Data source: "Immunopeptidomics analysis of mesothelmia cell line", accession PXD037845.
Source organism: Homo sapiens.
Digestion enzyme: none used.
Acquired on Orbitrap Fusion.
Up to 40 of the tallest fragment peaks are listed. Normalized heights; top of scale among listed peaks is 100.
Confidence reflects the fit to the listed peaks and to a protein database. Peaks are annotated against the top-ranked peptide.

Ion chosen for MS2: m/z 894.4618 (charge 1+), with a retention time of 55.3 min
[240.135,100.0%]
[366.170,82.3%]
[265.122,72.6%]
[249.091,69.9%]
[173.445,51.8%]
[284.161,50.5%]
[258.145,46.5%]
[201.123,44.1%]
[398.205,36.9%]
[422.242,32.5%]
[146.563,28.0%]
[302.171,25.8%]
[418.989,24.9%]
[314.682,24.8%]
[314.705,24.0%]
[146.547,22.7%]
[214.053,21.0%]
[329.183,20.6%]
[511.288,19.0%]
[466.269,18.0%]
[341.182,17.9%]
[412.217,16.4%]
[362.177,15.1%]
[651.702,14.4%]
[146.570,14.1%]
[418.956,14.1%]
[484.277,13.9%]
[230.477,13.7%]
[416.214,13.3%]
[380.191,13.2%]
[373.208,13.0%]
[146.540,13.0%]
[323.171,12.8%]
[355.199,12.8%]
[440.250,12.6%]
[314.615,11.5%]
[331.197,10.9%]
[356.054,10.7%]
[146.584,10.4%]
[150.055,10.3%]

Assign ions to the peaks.
y2 at 265.122; y3 at 366.170; b3 at 258.145; b4 at 329.183; b5 at 416.214; y2-CH4SO at 201.123; y3-CH4SO at 302.171; b5-H2O at 398.205; b6-H2O at 511.288; internal LTM(ox) at 362.177; internal ASLT at 373.208

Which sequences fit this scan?
GTVASLTM(ox)V
Match confidence: 99%
Other contenders: none

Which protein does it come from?
Plexin-A3 (PLXNA3, P51805), residues 1362 to 1370.

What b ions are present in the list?
b3, b4 and b5.

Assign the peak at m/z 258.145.
The signal at m/z 258.145 corresponds to b3, namely the first 3 residues (GTV), charge 1+.